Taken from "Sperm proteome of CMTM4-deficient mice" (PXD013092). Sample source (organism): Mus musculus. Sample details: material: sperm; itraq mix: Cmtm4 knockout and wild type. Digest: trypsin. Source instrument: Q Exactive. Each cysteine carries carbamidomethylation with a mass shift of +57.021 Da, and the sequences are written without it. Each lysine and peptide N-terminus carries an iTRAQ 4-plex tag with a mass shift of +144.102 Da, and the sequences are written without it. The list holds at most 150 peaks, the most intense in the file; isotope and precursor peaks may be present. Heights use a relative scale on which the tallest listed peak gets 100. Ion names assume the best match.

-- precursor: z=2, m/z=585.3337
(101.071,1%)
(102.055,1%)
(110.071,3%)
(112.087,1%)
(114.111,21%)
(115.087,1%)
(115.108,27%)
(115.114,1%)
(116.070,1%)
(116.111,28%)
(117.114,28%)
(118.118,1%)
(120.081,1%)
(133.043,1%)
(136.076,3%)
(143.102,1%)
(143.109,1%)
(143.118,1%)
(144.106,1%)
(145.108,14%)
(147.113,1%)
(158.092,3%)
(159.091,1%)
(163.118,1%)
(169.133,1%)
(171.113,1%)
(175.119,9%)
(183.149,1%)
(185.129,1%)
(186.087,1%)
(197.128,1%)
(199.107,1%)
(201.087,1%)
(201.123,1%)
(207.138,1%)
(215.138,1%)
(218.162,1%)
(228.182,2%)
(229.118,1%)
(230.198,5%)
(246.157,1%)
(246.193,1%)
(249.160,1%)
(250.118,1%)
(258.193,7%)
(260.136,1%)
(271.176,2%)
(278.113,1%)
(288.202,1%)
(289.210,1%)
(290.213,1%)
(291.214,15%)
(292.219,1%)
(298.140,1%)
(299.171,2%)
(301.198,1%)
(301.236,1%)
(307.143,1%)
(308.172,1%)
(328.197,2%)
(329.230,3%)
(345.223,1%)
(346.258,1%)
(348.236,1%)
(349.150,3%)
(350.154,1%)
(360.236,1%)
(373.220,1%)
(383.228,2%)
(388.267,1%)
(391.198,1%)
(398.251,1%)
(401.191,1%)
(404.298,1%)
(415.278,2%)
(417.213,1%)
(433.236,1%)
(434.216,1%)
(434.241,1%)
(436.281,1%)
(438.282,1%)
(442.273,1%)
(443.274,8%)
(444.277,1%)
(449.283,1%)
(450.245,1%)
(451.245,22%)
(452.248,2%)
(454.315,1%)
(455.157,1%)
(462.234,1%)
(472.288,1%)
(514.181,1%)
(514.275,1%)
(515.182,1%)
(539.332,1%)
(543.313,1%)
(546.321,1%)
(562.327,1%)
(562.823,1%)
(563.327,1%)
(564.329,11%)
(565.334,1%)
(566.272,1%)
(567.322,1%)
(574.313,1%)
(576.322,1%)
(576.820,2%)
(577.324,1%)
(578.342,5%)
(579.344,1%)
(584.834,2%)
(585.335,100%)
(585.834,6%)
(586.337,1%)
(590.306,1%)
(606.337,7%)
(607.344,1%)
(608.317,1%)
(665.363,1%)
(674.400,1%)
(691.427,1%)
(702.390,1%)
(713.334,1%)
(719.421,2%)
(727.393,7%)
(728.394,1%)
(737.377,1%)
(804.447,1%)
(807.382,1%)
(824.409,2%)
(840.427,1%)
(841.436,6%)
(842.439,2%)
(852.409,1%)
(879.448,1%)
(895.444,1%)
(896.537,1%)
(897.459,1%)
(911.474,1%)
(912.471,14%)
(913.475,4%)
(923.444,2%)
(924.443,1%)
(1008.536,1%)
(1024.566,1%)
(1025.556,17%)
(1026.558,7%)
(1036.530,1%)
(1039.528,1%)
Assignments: reporter ion (114.111); reporter ion (115.108); reporter ion (115.114); reporter ion (116.111); reporter ion (117.114); reporter ion M+1 (118.118); C(cam) immonium (133.043); Y immonium (136.076); whole tag (145.108); AN-CO internal (158.092); AN internal (186.087); a1 (230.198); NY-CO internal (250.118); b1 (258.193); NY internal (278.113); y1 (291.214); y1 M+1 (292.219); a2 (301.236); b2 (329.230); ANY internal (349.150); ANY internal M+1 (350.154); NYL internal (391.198); a3 (415.278); y2-H2O (433.236); y2-NH3 (434.216); b3 (443.274); b3 M+1 (444.277); y2 (451.245); y2 M+1 (452.248); ANYL internal (462.234); y3-H2O (546.321); y3 (564.329); y3 M+1 (565.334); precursor-H2O++ (576.322); precursor-NH3++ (576.820); precursor-NH3++ M+1 (577.324); a4 (578.342); a4 M+1 (579.344); precursor++ (585.335); precursor++ M+1 (585.834); precursor++ M+2 (586.337); b4 (606.337); b4 M+1 (607.344); a5 (691.427); b5-NH3 (702.390); b5 (719.421); y4 (727.393); y4 M+1 (728.394); y5-NH3 (824.409); y5 (841.436); y5 M+1 (842.439); b6 (879.448); y6-NH3 (895.444); y6 (912.471); y6 M+1 (913.475)
Possible peptides:
- LANYLCK (confident, 99%)
Chemical formula: C47[13C]6H88N12[15N]2O13S | Mass error: +0.9 ppm | Bond coverage: 6 of 6 | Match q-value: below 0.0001 | Protein: Kunitz-type protease inhibitor 4 (Spint4, Q9D263) | Organism: Mus musculus | Measured neutral mass: 1168.653 Da | Residues the ladder does not order: none